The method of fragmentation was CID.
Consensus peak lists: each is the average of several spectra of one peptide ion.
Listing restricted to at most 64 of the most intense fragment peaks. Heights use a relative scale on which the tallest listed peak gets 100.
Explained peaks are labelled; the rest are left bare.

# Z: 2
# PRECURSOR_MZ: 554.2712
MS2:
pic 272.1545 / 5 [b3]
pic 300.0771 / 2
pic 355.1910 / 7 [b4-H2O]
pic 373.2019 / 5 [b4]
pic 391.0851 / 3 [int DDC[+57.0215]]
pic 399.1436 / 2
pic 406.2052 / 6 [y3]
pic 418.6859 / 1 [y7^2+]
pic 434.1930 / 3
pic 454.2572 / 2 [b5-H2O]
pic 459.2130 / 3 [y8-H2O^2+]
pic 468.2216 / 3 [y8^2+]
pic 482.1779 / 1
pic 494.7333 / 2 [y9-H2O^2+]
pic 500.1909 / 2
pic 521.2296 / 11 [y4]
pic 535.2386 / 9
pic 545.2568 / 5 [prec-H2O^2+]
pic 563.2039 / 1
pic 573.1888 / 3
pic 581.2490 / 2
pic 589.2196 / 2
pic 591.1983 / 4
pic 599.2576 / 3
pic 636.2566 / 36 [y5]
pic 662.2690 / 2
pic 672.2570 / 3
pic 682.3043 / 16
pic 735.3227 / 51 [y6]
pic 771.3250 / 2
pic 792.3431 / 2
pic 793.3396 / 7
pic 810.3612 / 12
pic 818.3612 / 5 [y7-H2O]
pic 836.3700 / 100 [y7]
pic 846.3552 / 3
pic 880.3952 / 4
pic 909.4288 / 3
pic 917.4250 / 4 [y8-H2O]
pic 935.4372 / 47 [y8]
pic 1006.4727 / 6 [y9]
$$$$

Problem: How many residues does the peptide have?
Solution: 10 residues.

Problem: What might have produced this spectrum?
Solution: TAVTVDDC[+57.0215]VK [0.99]

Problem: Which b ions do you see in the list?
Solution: b3 and b4.

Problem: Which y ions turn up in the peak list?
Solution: y3, y4, y5, y6, y7, y8 and y9.

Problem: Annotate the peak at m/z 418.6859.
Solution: m/z 418.6859 corresponds to y7^2+, i.e. the last 7 residues (TVDDCVK), charge 2+.

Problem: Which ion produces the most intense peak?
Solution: The ion at m/z 836.3700 is y7, corresponding to the last 7 residues (TVDDCVK), charge 1+.